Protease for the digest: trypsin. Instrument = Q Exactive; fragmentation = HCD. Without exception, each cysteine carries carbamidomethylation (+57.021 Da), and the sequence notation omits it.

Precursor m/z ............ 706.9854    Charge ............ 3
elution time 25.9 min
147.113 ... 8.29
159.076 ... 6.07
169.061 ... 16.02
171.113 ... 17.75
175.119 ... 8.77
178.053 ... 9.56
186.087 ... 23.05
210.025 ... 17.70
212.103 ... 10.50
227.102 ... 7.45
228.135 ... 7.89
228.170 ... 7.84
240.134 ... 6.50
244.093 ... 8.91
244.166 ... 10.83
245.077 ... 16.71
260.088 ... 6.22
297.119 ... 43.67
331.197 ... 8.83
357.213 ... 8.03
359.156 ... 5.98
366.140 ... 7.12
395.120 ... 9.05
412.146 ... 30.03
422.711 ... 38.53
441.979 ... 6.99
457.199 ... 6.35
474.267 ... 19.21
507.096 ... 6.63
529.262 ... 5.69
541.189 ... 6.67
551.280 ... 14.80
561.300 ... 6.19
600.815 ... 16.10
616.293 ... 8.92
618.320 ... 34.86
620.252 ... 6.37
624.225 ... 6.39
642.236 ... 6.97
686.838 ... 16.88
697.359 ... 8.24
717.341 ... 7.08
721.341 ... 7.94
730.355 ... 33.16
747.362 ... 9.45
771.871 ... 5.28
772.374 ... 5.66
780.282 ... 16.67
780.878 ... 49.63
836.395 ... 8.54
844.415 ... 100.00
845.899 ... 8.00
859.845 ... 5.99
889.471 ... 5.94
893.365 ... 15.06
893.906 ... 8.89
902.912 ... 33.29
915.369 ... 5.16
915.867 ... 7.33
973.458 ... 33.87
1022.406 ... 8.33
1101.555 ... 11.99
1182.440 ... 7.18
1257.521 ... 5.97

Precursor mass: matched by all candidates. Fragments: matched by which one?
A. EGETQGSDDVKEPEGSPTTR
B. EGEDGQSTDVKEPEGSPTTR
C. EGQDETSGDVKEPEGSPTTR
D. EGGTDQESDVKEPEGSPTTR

Candidate C. Matching b and y ions: 11 for A, 11 for B, 15 for C and 12 for D.

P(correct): 0.99
What each peak is:
ion	m/z
a2	159.076
b2-H2O	169.061
y1	175.119
internal GQ	186.087
internal EP	227.102
internal VK	228.170
internal QD	244.093
internal DE	245.077
internal SGD	260.088
b3-H2O	297.119
internal VKE	357.213
internal SGDV	359.156
b4-H2O	412.146
y8++	422.711
y4	474.267
b5-H2O	541.189
y10++	551.280
y5	561.300
y11++	600.815
y6	618.320
b6-H2O	642.236
y13++	686.838
y14++	730.355
y7	747.362
y15-H2O++	771.871
y15-H2O++ isotope	772.374
y15++	780.878
y16-H2O++	836.395
y8	844.415
y17-H2O++	893.906
y17++	902.912
y9	973.458
y10	1101.555
b12-H2O	1257.521